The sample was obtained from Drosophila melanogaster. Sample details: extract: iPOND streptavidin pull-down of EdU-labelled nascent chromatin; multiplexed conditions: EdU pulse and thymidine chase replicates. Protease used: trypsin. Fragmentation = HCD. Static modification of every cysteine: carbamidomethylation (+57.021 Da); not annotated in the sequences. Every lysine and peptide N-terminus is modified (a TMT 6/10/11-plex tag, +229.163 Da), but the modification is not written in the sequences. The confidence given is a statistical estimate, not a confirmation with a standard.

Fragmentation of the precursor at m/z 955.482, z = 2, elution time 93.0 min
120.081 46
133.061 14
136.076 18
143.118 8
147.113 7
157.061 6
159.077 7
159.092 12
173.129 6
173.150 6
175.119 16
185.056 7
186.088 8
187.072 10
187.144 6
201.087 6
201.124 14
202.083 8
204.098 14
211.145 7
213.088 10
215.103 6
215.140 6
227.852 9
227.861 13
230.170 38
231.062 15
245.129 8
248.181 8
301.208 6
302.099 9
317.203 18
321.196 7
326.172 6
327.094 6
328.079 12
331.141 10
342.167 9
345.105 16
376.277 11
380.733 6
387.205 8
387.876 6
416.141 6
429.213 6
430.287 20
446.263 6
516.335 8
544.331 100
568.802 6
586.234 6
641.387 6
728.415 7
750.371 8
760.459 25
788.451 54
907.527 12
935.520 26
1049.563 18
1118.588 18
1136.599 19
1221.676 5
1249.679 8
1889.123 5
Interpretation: SLNPFFNSLLNDDAN, confident
Modifications: only the fixed ones
Elemental formula: C82[13C]4H129N20[15N]O28
Monoisotopic mass: 1908.9420 Da
Share of listed intensity explained: 65%
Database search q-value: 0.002
Protein's organism: Drosophila melanogaster
Neutral mass: 1908.949 Da
Order not shown by the fragments: L10-D13
Identified fragments: b3 544.331, b5 788.451, immonium F 120.081, whole tag 230.170, b6 935.520, a5 760.459, b2 430.287, b8 1136.599, b8-H2O 1118.588, b7 1049.563, b1 317.203, internal NDD 345.105, internal DD 231.062, y1 133.061, y2 204.098, internal SL 201.124, a6 907.527, y2-NH3 187.072, y3-NH3 302.099, b9 1249.679, y2-H2O 186.088, internal PF 245.129, internal NS 202.083, a3 516.335, b4 641.387, y4-H2O 416.141, internal SL-CO 173.129